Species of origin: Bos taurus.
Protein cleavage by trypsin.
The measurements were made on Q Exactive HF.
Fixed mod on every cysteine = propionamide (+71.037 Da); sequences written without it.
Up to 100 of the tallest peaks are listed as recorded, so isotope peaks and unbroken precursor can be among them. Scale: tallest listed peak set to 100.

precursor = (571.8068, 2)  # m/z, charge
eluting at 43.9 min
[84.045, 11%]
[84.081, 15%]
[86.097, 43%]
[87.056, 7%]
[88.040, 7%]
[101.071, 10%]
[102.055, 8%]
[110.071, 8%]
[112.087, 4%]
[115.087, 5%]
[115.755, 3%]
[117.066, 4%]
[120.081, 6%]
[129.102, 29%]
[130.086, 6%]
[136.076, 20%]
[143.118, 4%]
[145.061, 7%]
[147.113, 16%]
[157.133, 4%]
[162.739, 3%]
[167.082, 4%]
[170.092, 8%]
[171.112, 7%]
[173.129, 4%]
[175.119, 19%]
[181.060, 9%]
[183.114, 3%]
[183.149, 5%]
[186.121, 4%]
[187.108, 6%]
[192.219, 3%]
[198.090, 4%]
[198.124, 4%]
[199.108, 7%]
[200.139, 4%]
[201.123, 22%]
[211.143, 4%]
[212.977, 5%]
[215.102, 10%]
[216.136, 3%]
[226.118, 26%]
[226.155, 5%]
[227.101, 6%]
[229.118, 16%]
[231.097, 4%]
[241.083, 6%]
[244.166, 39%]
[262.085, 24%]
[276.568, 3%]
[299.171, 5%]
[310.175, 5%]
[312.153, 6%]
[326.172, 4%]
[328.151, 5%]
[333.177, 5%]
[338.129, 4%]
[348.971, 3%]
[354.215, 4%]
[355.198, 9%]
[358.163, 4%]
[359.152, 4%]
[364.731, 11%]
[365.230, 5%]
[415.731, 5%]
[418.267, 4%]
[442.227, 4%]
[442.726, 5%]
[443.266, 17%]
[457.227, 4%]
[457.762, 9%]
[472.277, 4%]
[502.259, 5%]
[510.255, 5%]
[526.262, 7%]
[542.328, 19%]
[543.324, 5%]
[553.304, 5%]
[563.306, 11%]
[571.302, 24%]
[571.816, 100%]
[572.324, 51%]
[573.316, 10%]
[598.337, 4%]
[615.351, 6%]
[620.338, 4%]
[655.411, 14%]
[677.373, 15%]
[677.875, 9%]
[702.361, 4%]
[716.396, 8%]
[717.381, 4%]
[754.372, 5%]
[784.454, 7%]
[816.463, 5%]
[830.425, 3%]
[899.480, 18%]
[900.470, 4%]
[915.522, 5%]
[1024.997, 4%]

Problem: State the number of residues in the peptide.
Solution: 11 residues long.

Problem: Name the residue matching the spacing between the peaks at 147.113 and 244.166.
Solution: Gap of 97.053 observed, consistent with residue mass 97.053 for proline (P).

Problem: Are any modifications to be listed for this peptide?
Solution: None to report.

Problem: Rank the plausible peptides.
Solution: GSVDELVAQPK
Certainty: 99%
Lower-ranked matches: none

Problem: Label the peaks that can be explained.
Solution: 84.045: Imm-E-18 | 84.081: Imm-K-17 | 86.097: Imm-L/I | 88.040: Imm-D | 101.071: Imm-Q | 102.055: Imm-E | 117.066: a2 | 129.102: y1-18 | 130.086: y1-17 | 145.061: b2 | 147.113: y1 | 216.136: a3 | 226.118: b3-18 | 226.155: y2-18 | 244.166: y2 | 299.171: int. VAQ | 354.215: y3-18 | 355.198: y3-17 | 358.163: int. DEL | 359.152: b4 | 443.266: y4 | 457.227: int. VDEL | 542.328: y5 | 655.411: y6 | 784.454: y7 | 899.480: y8